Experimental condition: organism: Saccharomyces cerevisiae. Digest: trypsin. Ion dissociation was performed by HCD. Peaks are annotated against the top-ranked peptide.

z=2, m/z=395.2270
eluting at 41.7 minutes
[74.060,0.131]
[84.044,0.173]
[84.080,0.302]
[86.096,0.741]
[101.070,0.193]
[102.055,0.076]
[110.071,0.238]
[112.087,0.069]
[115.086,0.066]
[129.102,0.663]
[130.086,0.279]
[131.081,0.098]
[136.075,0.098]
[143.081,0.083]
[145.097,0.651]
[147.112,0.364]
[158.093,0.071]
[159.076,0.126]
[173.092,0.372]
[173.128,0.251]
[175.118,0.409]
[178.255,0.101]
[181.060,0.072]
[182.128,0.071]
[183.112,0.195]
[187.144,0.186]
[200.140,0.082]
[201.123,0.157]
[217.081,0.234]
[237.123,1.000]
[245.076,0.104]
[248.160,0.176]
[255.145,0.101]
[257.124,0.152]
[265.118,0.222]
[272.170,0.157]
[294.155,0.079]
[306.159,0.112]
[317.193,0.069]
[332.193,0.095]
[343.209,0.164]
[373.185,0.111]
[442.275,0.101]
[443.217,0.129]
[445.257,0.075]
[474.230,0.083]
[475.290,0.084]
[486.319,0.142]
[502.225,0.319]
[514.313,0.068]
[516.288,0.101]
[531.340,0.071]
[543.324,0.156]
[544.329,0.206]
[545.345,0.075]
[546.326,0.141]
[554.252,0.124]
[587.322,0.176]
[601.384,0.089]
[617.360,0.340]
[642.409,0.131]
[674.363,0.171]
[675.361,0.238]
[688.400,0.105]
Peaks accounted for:
147.112,y1
248.160,y2
475.290,y4
546.326,y5
617.360,y6
688.400,y7
173.092,b2
129.102,y1-H2O
130.086,y1-NH3
74.060,a1
145.097,a2
257.124,internal AAN
84.080,imm(K-NH3)
86.096,imm(L/I)
ID: TAAANLTK
ID confidence: almost certain, 99%
Alternatives: none close
Formula: C33H60N10O12
Calculated monoisotopic mass: 788.4392 Da
Error: +0.3 ppm
Matched intensity: 37%
Residues the ladder does not order: N5-L6